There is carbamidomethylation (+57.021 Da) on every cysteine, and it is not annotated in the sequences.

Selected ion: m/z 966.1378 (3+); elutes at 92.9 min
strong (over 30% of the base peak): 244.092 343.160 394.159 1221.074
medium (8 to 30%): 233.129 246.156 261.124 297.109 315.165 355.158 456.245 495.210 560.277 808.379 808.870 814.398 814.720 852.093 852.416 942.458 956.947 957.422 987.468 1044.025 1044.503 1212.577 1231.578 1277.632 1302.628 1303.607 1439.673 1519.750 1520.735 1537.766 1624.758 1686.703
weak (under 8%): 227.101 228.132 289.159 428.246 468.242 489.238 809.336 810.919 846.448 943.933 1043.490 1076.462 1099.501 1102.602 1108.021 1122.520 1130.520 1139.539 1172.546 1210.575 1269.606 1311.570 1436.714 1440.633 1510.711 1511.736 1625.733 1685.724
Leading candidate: DAGVLPEQISYVNAHATSTPLGDAAENR
Match confidence: 99%
Close rivals: -
Modified residues: none | Formula: C123H194N36O45 | Precursor mass error: -2.9 ppm | Matched intensity: 54% | Bonds covered: 19 of 27 | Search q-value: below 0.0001
Peak labels:
ion	m/z
int(PE)	227.101
int(AGV)	228.132
b3+	244.092
y2+	289.159
a4+	315.165
b4+	343.160
int(PEQ)	355.158
a5+	428.246
b5+	456.245
int(LPEQ)	468.242
y4+	489.238
y5+	560.277
y9+	942.458
y18++	943.933
y19++	987.468
y10+	1043.490
y20++	1044.025
y21-NH3++	1099.501
y21++	1108.021
y11+	1130.520
y22++	1172.546
y23-NH3++	1212.577
y23++	1221.074
y12+	1231.578
y24++	1277.632
y13+	1302.628
y14+	1439.673
y15+	1510.711
y16+	1624.758

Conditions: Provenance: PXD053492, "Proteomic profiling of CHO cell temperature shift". Sample from Cricetulus griseus. Sample conditions: strain: CHO-K1 (monoclonal antibody producing); material: cells; medium: SFM-II; treatment: temperature shift to 31 °C. For digestion, trypsin was used. Tandem mass spectra were obtained on Orbitrap Eclipse by means of HCD fragmentation.